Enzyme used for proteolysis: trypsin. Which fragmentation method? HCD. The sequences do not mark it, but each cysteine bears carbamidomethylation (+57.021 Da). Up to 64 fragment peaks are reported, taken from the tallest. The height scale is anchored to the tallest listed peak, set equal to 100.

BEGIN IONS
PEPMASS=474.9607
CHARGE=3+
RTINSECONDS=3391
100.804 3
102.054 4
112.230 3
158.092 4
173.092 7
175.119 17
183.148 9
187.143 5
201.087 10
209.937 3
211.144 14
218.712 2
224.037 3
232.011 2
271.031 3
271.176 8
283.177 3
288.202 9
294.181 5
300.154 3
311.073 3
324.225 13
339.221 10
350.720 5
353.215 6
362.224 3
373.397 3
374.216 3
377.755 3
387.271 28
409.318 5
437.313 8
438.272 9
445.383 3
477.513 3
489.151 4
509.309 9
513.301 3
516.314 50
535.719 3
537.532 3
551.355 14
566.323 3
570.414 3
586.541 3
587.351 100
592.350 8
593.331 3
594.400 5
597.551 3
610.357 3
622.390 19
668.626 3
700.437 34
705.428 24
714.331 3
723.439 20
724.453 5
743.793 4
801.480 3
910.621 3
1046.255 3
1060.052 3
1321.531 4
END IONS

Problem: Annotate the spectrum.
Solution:
175.119 y1
288.202 y2
387.271 y3
516.314 y4
587.351 y5
294.181 y5(2+)
700.437 y6
350.720 y6(2+)
801.480 y7
211.144 b2
324.225 b3
437.313 b4
551.355 b5
622.390 b6
723.439 b7
158.092 y1-NH3
271.176 y2-NH3
705.428 b7-H2O
183.148 a2
409.318 a4
594.400 a6
173.092 int. AT
201.087 int. AE
300.154 int. AEV
438.272 int. PLLN
509.309 int. PLLNA
610.357 int. PLLNAT
102.054 immonium E

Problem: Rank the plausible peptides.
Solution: LPLLNATIAEVLR - 0.98

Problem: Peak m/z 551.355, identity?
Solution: Peak m/z 551.355 -> b5: the first 5 residues (LPLLN), charge 1+.

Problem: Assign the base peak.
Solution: The peak at m/z 587.351 belongs to y5, i.e. the last 5 residues (AEVLR), charge 1+.